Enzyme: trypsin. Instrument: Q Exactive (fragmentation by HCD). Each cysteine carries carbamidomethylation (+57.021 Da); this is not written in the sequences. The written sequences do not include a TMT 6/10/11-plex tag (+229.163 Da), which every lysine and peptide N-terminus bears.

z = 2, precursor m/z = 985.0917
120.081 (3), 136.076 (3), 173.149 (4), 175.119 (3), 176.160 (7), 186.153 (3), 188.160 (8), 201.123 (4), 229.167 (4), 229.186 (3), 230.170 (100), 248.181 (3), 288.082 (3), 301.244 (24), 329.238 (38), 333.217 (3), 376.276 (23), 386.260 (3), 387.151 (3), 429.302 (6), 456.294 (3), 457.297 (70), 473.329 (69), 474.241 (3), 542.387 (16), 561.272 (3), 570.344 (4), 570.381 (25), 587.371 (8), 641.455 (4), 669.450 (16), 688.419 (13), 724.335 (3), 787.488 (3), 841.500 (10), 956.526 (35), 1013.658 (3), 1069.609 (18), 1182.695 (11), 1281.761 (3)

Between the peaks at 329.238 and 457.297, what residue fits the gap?
Observed difference: 128.059. Matching residue: glutamine (Q). Residue mass: 128.059.

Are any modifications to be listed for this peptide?
No modifications to list.

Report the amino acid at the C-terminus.
K, that is, lysine.

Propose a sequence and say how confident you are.
VQIVGDDLLVTNPK (firm, 99%)

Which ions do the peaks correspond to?
201.123 int VT, 230.170 cleaved tag, 288.082 int GDD, 301.244 a1, 329.238 b1, 376.276 y1, 387.151 int VGDD, 429.302 a2, 457.297 b2, 473.329 y2, 542.387 a3, 570.344 y3-NH3, 570.381 b3, 587.371 y3, 641.455 a4, 669.450 b4, 688.419 y4, 787.488 y5, 841.500 b6, 956.526 b7, 1013.658 y7, 1069.609 b8, 1182.695 b9, 1281.761 b10

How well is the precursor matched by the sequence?
Compared with the calculated m/z (985.0903), the error amounts to +1.4 ppm.